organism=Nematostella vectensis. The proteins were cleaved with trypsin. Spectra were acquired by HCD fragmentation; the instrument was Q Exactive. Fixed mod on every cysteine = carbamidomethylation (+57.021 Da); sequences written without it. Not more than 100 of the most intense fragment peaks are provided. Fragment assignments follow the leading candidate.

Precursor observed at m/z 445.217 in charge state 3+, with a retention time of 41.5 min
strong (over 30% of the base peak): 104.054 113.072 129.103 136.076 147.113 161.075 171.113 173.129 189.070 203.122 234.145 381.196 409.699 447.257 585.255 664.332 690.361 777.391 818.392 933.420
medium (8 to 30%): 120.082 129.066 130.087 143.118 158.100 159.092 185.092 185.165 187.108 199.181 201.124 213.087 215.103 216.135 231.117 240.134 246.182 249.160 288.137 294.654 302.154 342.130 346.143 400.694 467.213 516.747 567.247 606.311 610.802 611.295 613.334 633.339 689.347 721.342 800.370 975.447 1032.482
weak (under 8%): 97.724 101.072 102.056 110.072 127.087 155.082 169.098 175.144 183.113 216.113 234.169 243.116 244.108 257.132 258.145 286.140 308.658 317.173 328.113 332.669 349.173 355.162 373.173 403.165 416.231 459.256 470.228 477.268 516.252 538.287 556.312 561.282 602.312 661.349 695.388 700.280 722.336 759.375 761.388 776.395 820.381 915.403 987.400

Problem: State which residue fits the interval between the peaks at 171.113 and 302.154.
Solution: That is a gap of 131.041, so it matches methionine (M) (residue mass 131.040).

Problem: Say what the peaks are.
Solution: 147.113 is y1; 234.145 is y2; 349.173 is y3; 477.268 is y4; 606.311 is y5; 721.342 is y6; 818.392 is y7; 409.699 is y7++; 933.420 is y8; 467.213 is y8++; 1032.482 is y9; 516.747 is y9++; 171.113 is b2; 302.154 is b3; 516.252 is b5; 129.103 is y1-H2O; 130.087 is y1-NH3; 216.135 is y2-H2O; 459.256 is y4-H2O; 294.654 is y5-H2O++; 400.694 is y7-H2O++; 915.403 is y8-H2O; 143.118 is a2; 288.137 is int GMV; 328.113 is int DPD; 342.130 is int PDE; 346.143 is int MVD; 355.162 is int DEK-H2O; 373.173 is int DEK; 403.165 is int GMVD; 470.228 is int PDEK; 585.255 is int PDEKD; 102.056 is immonium E; 104.054 is immonium M

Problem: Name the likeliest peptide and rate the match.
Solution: LGMVDPDEKDSK
Match probability: 99%

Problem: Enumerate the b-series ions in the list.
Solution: b2, b3 and b5.

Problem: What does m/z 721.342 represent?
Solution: Assignment for m/z 721.342: y6, i.e. the last 6 residues (DEKDSK), charge 1+.

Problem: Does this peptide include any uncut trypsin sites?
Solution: 1 in total, after K9.